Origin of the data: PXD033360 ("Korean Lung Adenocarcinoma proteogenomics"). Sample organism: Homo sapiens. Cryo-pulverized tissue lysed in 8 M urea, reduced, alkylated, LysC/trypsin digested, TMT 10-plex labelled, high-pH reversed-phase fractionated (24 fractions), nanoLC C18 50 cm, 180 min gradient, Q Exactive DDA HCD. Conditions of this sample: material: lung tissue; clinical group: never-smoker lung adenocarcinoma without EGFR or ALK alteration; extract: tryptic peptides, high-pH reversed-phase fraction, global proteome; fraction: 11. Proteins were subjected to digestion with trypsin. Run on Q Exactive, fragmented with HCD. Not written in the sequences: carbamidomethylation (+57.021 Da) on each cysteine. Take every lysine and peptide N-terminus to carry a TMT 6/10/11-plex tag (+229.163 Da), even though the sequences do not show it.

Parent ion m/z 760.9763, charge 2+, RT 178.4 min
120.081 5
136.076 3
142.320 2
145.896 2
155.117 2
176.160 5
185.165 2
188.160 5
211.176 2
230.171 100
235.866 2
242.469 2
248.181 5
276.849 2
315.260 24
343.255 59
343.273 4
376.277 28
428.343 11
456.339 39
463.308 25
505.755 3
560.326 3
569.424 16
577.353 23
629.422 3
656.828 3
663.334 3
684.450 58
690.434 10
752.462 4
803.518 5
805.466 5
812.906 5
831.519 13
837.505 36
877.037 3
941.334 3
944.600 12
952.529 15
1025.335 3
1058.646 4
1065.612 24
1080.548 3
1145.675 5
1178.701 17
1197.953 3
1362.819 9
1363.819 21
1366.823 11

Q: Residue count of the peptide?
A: 9 residues long.

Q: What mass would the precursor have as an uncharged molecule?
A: 1519.938 Da, the result of (m/z minus 1.00728) times 2.

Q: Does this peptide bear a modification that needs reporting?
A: No, none.

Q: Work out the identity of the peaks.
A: 120.081 (imm. F), 230.171 (whole tag), 315.260 (a1), 343.255 (b1), 376.277 (y1), 428.343 (a2), 456.339 (b2), 463.308 (y2), 560.326 (y3-NH3), 569.424 (b3), 577.353 (y3), 684.450 (b4), 690.434 (y4), 752.462 (prec-NH3++), 803.518 (a5), 831.519 (b5), 837.505 (y5), 944.600 (b6), 952.529 (y6), 1058.646 (b7), 1065.612 (y7), 1145.675 (b8), 1178.701 (y8)

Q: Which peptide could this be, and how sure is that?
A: LILDFLNSK, near certain, 99%